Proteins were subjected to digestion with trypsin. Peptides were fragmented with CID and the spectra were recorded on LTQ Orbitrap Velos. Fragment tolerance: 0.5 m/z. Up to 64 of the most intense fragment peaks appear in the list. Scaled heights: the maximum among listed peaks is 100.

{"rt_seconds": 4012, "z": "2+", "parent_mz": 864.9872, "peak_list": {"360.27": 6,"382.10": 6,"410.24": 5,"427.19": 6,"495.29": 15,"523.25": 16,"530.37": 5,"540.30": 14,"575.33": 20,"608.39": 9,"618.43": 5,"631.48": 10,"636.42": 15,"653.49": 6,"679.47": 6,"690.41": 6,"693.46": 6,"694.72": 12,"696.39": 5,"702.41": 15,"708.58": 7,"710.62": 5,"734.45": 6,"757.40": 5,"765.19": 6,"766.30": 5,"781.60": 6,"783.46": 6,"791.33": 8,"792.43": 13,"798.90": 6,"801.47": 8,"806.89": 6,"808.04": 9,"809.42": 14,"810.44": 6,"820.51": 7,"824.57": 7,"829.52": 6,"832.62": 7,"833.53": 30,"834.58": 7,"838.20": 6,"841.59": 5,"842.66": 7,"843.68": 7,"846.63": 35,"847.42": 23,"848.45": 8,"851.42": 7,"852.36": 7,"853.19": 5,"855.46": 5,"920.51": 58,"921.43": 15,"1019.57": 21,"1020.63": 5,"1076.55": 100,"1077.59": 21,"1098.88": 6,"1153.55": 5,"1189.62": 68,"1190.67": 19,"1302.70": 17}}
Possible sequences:
1) LGANAILGVSMATAVAAAK (99%)
Modified residues: none
Bond coverage: 10 of 18
Precursor neutral mass: 1727.960 Da
Peaks accounted for:
- 360.27: y4
- 410.24: b5-NH3
- 427.19: b5
- 523.25: b6-NH3
- 530.37: y6
- 540.30: b6
- 631.48: y7
- 636.42: b7-NH3
- 653.49: b7
- 693.46: b8-NH3
- 702.41: y8
- 792.43: b9-NH3
- 809.42: b9
- 810.44: b9 isotope
- 833.53: y9
- 834.58: y9 isotope
- 920.51: y10
- 921.43: y10 isotope
- 1019.57: y11
- 1020.63: y11 isotope
- 1076.55: y12
- 1077.59: y12 isotope
- 1189.62: y13
- 1190.67: y13 isotope
- 1302.70: y14